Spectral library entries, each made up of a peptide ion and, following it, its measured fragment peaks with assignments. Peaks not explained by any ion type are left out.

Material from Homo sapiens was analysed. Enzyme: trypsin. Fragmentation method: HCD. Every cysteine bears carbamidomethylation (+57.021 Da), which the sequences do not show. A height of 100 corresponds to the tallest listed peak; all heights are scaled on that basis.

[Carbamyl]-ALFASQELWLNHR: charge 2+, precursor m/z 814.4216
120.081/31.0 [immonium F]
159.092/11.9 [immonium W]
175.119/38.6 [y1]
200.140/16.0 [a2]
228.134/100.0 [b2]
288.135/5.4 [int(FAS-H2O)]
306.145/6.4 [int(FAS)]
312.178/15.6 [y2]
332.198/11.5 [int(LFA)]
345.141/13.2 [int(SQE)]
347.208/8.1 [a3]
375.203/52.1 [b3]
409.194/7.4 [y3-NH3]
411.224/18.9 [y6-NH3++]
414.212/6.6 [int(WLN)]
426.221/23.0 [y3]
446.240/17.7 [b4]
522.280/5.6 [y4-NH3]
533.273/6.5 [b5]
539.306/30.3 [y4]
692.344/5.2 [y11-NH3++]
708.359/5.2 [y5-NH3]
725.385/39.6 [y5]
838.468/39.6 [y6]
949.507/5.9 [y7-H2O]
967.513/30.8 [y7]
1078.548/12.2 [y8-NH3]
1095.575/18.6 [y8]
1165.576/8.7 [y9-NH3]
1182.602/54.8 [y9]
1253.640/51.1 [y10]
1400.706/16.9 [y11]
Conf.: almost certain

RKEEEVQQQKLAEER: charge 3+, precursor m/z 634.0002
112.087/2.4 [immonium R-NH3]
158.094/3.2 [y1-NH3]
175.119/30.1 [y1]
257.125/7.4 [int(QQ)]
304.161/78.1 [y2]
373.215/13.8 [y6++]
428.234/5.1 [y7-H2O++]
428.734/6.9 [y7-NH3++]
433.207/7.9 [y3]
441.720/5.3 [b7-NH3++]
450.233/8.3 [b7++]
484.253/7.0 [int(VQQQ)]
492.266/6.6 [y8-H2O++]
492.765/6.8 [y8-NH3++]
493.264/8.3 [y8-NH3++ isotope]
504.241/71.7 [y4]
514.259/15.0 [b8++]
525.285/4.2 [b4-H2O]
543.283/5.9 [b4]
556.296/4.3 [y9-H2O++]
556.791/17.6 [y9-NH3++]
565.301/13.6 [y9++]
569.780/5.8 [b9-NH3++]
578.292/17.1 [b9++]
614.840/15.3 [y10++]
617.325/100.0 [y5]
628.326/92.7 [precursor-NH3+++]
642.341/23.9 [b10++]
672.328/30.0 [b5]
689.871/6.6 [b11-H2O++]
690.367/8.0 [b11-NH3++]
698.880/29.3 [b11++]
734.403/8.2 [b12++]
743.873/5.4 [y12++]
745.423/64.0 [y6]
771.396/38.2 [b6]
798.924/30.5 [b13++]
856.459/14.3 [y7-NH3]
863.937/5.8 [y14-NH3++]
872.459/7.1 [y14++]
873.477/44.7 [y7]
899.457/45.3 [b7]
984.517/17.3 [y8-NH3]
1001.529/30.6 [y8]
1027.516/24.2 [b8]
1112.583/6.6 [y9-NH3]
1129.602/12.9 [y9]
1155.563/27.1 [b9]
Conf.: almost certain

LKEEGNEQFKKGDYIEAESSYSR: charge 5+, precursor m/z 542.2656
101.072/5.6 [immonium Q]
102.055/44.7 [immonium E]
120.081/25.6 [immonium F]
136.076/100.0 [immonium Y]
158.092/6.8 [y1-NH3]
175.119/28.6 [y1]
242.186/12.4 [b2]
245.125/12.0 [y2-NH3]
262.151/42.6 [y2]
371.231/5.7 [b3]
408.189/4.3 [y3-NH3]
425.214/57.7 [y3]
494.234/4.7 [y4-H2O]
512.247/44.1 [y4]
599.278/44.6 [y5]
671.335/4.6 [b6]
710.315/8.6 [y6-H2O]
781.352/4.3 [y7-H2O]
800.381/6.2 [b7]
808.389/4.1 [y14-NH3++]
833.910/7.1 [b14++]
834.413/9.8 [b14++ isotope]
890.443/5.7 [b15++]
928.436/5.0 [b8]
Conf.: almost certain